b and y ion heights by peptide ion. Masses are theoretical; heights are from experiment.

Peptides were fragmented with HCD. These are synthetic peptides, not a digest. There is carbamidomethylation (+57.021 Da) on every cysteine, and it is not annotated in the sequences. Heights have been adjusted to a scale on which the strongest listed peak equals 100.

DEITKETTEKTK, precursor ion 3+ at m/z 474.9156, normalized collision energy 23
147.113	2	y1
188.631	1	y3 2+
245.077	38	b2
248.160	2	y2
253.153	1	y4 2+
303.676	2	y5 2+
354.200	7	y6 2+
358.161	4	b3
376.255	2	y3
409.201	1	b7 2+
482.769	7	y8 2+
505.298	3	y4
533.293	49	y9 2+
589.835	100	y10 2+
606.346	5	y5
638.817	1	b11 2+
654.356	2	y11 2+
707.393	3	y6
716.346	2	b6
836.436	2	y7

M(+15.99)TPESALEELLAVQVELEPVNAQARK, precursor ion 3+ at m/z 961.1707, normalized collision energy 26
147.113	13	y1
249.090	56	b2
442.259	12	y8 2+
563.322	8	y10 2+
573.347	5	y5
627.844	8	y11 2+
677.378	6	y12 2+
687.390	6	y6
741.407	7	y13 2+
790.941	7	y14 2+
826.460	15	y15 2+
883.511	74	y8
1004.065	13	y18 2+
1004.424	7	b9
1012.553	24	y9
1068.587	43	y19 2+
1125.129	33	y20 2+
1125.637	44	y10
1160.647	22	y21 2+
1204.163	27	y22 2+
1230.592	6	b11
1254.680	17	y11
1317.211	100	y24 2+
1353.749	17	y12
1481.807	15	y13
1580.875	6	y14
1651.913	6	y15

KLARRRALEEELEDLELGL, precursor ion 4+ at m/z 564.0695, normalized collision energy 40
132.102	40	y1
189.123	41	y2
302.207	5	y3
313.216	1	b5 2+
313.223	1	b3
408.583	2	b10 3+
451.597	10	b11 3+
469.325	1	b4
489.291	7	b12 3+
532.306	12	b13 3+
547.849	6	b9 2+
570.648	100	b14 3+
608.343	5	b15 3+
612.370	7	b10 2+
651.357	15	b16 3+
659.361	1	y6
676.891	16	b11 2+
689.052	1	b17 3+
733.434	6	b12 2+
797.955	15	b13 2+
855.468	64	b14 2+
912.010	10	b15 2+
976.532	14	b16 2+

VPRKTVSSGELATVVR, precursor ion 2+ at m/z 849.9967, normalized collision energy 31
175.119	100	y1
197.128	4	b2
274.187	9	y2
353.230	40	b3
373.256	9	y3
481.325	11	b4
521.288	8	b10 2+
577.830	7	b11 2+
613.349	14	b12 2+
658.425	37	y6
663.872	30	b13 2+
673.886	6	y13 2+
713.407	22	b14 2+
751.936	39	y14 2+
762.941	11	b15 2+
800.462	29	y15 2+
844.489	9	y8
931.521	17	y9
1018.553	28	y10
1041.569	25	b10
1117.621	16	y11
1218.669	31	y12
1225.690	10	b12
1326.738	6	b13
1346.764	38	y13
1425.806	7	b14
1524.874	22	b15

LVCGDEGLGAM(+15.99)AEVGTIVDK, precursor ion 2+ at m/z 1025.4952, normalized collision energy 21
262.140	12	y2
361.208	22	y3
474.292	9	y4
575.340	11	y5
632.361	22	y6
674.281	13	b6
731.430	9	y7
844.387	31	b8
919.419	100	y18 2+
931.509	15	y9
1078.545	15	y10
1206.604	62	y12
1376.709	22	y14
1418.629	18	b14
1677.800	18	y17
1689.782	9	b17

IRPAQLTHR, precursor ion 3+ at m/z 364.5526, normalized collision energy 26
156.593	8	y2 2+
175.119	27	y1
207.116	13	y3 2+
219.645	4	b4 2+
263.658	6	y4 2+
270.192	19	b2
283.674	24	b5 2+
312.178	41	y2
327.688	1	y5 2+
340.216	3	b6 2+
363.206	1	y6 2+
367.245	1	b3
390.740	2	b7 2+
411.733	6	y7 2+
413.226	100	y3
438.282	42	b4
459.269	1	b8 2+
489.783	14	y8 2+
526.310	49	y4
566.341	66	b5
654.368	4	y5
679.425	8	b6
725.405	2	y6
780.473	2	b7

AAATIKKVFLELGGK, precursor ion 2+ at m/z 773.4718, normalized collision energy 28
143.081	11	b2
147.113	29	y1
204.134	21	y2
214.119	20	b3
261.156	67	y3
315.166	55	b4
374.240	61	y4
428.250	26	b5
503.282	21	y5
559.850	16	y10 2+
616.392	24	y11 2+
643.398	8	b12 2+
666.916	36	y12 2+
684.440	23	b7
702.435	47	y13 2+
737.953	23	y14 2+
763.435	41	y7
783.509	30	b8
862.503	64	y8
930.577	10	b9
990.598	100	y9
1118.693	68	y10
1172.704	23	b11
1231.777	23	y11
1285.788	13	b12

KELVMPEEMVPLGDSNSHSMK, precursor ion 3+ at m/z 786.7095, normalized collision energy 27
147.113	3	y1
365.185	3	y3
414.220	2	b7 2+
470.297	8	b4
478.742	11	b8 2+
481.703	3	y9 2+
538.245	2	y10 2+
544.262	6	b9 2+
586.772	85	y11 2+
589.276	2	y5
593.796	3	b10 2+
601.338	19	b5
636.306	5	y12 2+
790.351	6	y7
827.433	4	b7
879.395	7	y16 2+
905.378	5	y8
944.916	5	y17 2+
956.476	34	b8
962.400	31	y9
994.450	2	y18 2+
1050.992	2	y19 2+
1075.484	10	y10
1087.516	52	b9
1106.508	2	b20 2+
1115.513	2	y20 2+
1172.536	100	y11
1186.585	40	b10
1271.605	4	y12

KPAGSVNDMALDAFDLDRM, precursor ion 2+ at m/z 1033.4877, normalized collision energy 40
150.058	2	y1
226.155	17	b2
297.192	14	b3
306.159	99	y2
354.214	10	b4
421.186	7	y3
441.246	8	b5
534.270	97	y4
540.314	8	b6
649.297	13	y5
649.299	13	y11 2+
654.357	3	b7
769.384	9	b8
796.366	9	y6
867.403	100	y7
971.461	5	b10
982.430	21	y8
1095.514	19	y9
1166.551	32	y10
1297.592	25	y11
1412.618	6	y12
1526.661	6	y13

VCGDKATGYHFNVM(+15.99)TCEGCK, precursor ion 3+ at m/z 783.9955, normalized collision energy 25
147.113	33	y1
260.106	45	b2
307.143	18	y2
432.155	28	b4
545.243	76	b10 2+
618.777	85	b11 2+
675.798	50	b12 2+
725.333	56	b13 2+
809.826	18	y13 2+
860.350	35	y14 2+
895.868	37	y15 2+
901.321	50	y7
959.916	20	y16 2+
1045.940	100	y18 2+
1089.478	23	b10
1102.437	23	b19 2+
1114.433	56	y9
1125.955	20	y19 2+
1261.501	31	y10

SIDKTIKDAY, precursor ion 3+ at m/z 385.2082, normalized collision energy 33
182.081	100	y1
201.123	38	b2
253.118	14	y2
419.737	10	y7 2+
477.251	14	y8 2+
496.240	87	y4
545.293	13	b5
609.324	28	y5
710.372	39	y6